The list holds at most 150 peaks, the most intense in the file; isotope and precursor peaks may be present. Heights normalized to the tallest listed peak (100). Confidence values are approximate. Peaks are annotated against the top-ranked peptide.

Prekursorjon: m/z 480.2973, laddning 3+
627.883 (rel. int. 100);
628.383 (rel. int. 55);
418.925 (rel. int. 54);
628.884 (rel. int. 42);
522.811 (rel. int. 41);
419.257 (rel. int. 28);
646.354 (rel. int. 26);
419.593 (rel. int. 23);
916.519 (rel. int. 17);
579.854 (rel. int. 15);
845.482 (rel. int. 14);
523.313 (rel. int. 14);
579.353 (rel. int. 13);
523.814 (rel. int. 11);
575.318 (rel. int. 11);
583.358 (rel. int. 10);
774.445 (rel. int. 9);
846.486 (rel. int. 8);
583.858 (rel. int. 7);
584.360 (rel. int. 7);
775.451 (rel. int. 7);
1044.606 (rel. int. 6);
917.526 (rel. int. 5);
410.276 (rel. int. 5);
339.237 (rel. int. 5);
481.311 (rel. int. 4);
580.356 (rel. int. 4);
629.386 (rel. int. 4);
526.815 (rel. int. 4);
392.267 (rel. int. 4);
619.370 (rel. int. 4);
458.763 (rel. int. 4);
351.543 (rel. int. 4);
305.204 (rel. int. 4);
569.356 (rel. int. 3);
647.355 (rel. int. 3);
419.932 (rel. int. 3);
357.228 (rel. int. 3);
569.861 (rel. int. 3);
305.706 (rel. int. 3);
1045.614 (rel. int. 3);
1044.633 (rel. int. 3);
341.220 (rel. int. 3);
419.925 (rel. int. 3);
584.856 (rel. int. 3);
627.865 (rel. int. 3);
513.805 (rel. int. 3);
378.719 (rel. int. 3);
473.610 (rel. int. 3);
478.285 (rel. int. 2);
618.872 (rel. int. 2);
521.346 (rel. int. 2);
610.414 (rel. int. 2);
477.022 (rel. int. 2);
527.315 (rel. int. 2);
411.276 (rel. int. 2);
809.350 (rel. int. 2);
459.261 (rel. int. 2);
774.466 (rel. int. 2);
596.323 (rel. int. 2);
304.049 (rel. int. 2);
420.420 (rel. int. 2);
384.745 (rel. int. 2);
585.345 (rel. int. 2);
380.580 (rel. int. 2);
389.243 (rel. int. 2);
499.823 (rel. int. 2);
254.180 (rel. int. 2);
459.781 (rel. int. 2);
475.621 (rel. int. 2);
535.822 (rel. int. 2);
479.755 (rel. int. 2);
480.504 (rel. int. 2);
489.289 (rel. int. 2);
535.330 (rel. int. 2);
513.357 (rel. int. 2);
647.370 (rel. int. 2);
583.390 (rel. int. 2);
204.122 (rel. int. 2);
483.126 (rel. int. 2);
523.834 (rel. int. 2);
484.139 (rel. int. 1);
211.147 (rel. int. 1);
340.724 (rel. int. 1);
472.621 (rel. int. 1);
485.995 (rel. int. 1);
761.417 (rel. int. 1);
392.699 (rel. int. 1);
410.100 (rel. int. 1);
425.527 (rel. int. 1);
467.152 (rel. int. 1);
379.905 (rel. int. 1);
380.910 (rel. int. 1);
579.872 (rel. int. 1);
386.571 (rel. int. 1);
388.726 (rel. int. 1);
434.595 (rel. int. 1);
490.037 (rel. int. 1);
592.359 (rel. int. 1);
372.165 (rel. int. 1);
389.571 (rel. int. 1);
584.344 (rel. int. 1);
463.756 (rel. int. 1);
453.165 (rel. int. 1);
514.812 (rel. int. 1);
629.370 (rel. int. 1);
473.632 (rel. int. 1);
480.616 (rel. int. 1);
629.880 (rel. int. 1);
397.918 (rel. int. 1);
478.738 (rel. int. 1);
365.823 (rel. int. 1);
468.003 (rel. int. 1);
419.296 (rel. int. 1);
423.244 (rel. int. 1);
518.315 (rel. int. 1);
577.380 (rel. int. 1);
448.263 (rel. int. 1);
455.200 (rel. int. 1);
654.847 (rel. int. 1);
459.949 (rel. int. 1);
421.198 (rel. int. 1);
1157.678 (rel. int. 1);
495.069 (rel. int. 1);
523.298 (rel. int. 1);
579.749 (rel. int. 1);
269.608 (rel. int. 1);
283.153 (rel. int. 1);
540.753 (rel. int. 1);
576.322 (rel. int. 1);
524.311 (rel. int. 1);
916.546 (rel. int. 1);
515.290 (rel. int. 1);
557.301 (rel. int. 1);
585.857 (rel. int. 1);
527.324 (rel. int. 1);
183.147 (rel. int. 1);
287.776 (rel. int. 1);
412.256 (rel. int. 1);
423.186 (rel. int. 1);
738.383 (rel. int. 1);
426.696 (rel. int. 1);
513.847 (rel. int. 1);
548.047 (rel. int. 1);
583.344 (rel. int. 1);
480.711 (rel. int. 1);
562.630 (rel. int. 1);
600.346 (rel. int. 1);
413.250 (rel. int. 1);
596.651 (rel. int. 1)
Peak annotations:
* 339.24 = internal PIK
* 378.72 = y7-H2O^2+
* 386.57 = y11^3+
* 410.28 = internal PIKA
* 411.28 = internal PIKA iso1
* 418.93 = y12^3+
* 419.26 = y12^3+ iso1
* 419.59 = y12^3+ iso2
* 419.93 = y12^3+ iso3
* 423.24 = y8^2+
* 458.76 = y9^2+
* 459.26 = y9^2+ iso1
* 481.31 = internal PIKAA
* 513.81 = y10-H2O^2+
* 522.81 = y10^2+
* 523.31 = y10^2+ iso1
* 523.81 = y10^2+ iso2
* 524.31 = y10^2+ iso3
* 557.30 = y5-H2O
* 575.32 = y5
* 576.32 = y5 iso1
* 579.35 = y11^2+
* 579.85 = y11^2+ iso1
* 580.36 = y11^2+ iso2
* 618.87 = b12^2+
* 619.37 = y12-NH3^2+
* 627.88 = y12^2+
* 628.38 = y12^2+ iso1
* 628.88 = y12^2+ iso2
* 629.39 = y12^2+ iso3
* 646.35 = y6
* 647.36 = y6 iso1
* 774.45 = y7
* 775.45 = y7 iso1
* 845.48 = y8
* 846.49 = y8 iso1
* 916.52 = y9
* 917.53 = y9 iso1
* 1044.61 = y10
* 1045.61 = y10 iso1
Potential peptides: {"AIPIKAAKASREIA": "99%"}
Calculated mass: 1437.8667 Da | Share of listed intensity explained: 73% | Bond coverage: 9 of 13 | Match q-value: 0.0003 | Taxon: Mus musculus | Neutral mass: 1437.870 Da

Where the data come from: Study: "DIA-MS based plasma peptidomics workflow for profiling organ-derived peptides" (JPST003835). The sample derives from Mus musculus. Experimental condition: material: muscle; extract: endogenous peptide extract. The workflow contained no protease digestion step. Recorded on timsTOF HT.